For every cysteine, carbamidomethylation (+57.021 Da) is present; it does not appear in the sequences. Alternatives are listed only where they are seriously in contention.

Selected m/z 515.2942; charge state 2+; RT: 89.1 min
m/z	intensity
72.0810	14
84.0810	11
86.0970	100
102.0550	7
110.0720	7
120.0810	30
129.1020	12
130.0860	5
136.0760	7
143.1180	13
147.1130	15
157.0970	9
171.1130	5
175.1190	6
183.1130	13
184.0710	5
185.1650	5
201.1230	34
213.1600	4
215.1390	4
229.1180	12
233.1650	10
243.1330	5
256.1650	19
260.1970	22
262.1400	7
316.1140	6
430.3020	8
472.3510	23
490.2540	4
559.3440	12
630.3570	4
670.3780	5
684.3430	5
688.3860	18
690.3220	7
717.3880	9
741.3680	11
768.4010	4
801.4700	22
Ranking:
#1 EVLEEGLLK (confidence 0.99)
Bonds covered: 6 of 8
Protein match: Myb-binding protein 1A (Mybbp1a, O35821)
Position in protein: 285-293
Taxon: Rattus norvegicus
Observed mass: 1028.574 Da
Fragment ions: imm V = 72.0810 | imm K-NH3 = 84.0810 | imm L/I = 86.0970 | a1 = 102.0550 | y1-H2O = 129.1020 | y1-NH3 = 130.0860 | int. GL-CO = 143.1180 | y1 = 147.1130 | int. GL = 171.1130 | int. VL-CO = 185.1650 | a2 = 201.1230 | int. VL = 213.1600 | int. LE-CO = 215.1390 | b2 = 229.1180 | int. LE = 243.1330 | y2 = 260.1970 | int. EEG = 316.1140 | y4 = 430.3020 | y5 = 559.3440 | y6-H2O = 670.3780 | y6 = 688.3860 | y7 = 801.4700

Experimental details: Sample organism: Rattus norvegicus. Peptides were produced with trypsin as the protease. Measurements were performed with Q Exactive as the instrument.